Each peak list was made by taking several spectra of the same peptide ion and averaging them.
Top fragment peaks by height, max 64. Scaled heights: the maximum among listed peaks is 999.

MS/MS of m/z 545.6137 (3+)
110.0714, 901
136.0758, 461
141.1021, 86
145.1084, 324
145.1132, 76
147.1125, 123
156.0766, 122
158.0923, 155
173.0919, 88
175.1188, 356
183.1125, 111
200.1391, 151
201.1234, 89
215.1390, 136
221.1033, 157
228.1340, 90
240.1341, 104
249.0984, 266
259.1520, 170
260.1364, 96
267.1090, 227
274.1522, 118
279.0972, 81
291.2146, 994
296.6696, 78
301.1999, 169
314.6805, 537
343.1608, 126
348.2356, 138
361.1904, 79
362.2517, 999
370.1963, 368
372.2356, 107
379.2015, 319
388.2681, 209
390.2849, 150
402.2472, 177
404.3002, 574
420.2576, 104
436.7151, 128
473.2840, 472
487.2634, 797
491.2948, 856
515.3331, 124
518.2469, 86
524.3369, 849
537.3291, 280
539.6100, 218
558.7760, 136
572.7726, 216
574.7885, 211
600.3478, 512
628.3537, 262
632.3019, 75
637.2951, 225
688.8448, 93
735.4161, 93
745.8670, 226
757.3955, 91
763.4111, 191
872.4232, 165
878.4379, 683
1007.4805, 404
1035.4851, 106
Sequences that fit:
1. [+144.1021]-NLDLYDEHEAK[+144.1021] (0.99)
Monoisotopic mass: 1633.8191 Da
What each peak is: 362.2517 y2 | 291.2146 y1 | 110.0714 immonium H | 491.2948 y3 | 487.2634 b3 | 878.4379 b6 | 314.6805 y4(2+) | 600.3478 b4 | 473.2840 y3-H2O | 136.0758 immonium Y | 1007.4805 b7 | 370.1963 y5-H2O(2+) | 145.1084 intact tag | 379.2015 y5(2+) | 249.0984 int(EH-H2O) | 628.3537 y4 | 267.1090 int(EH) | 637.2951 b9(2+) | 539.6100 p-H2O(3+) | 572.7726 b8(2+) | 574.7885 y8(2+) | 763.4111 b5 | 259.1520 b1 | 872.4232 y6 | 436.7151 y6(2+) | 372.2356 b2 | 1035.4851 y7 | 735.4161 a5 | 688.8448 y10(2+) | 757.3955 y5 | 518.2469 y7(2+) | 279.0972 int(YD) | 632.3019 y9(2+)

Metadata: The material is from Plasmodium falciparum. Which fragmentation method? HCD.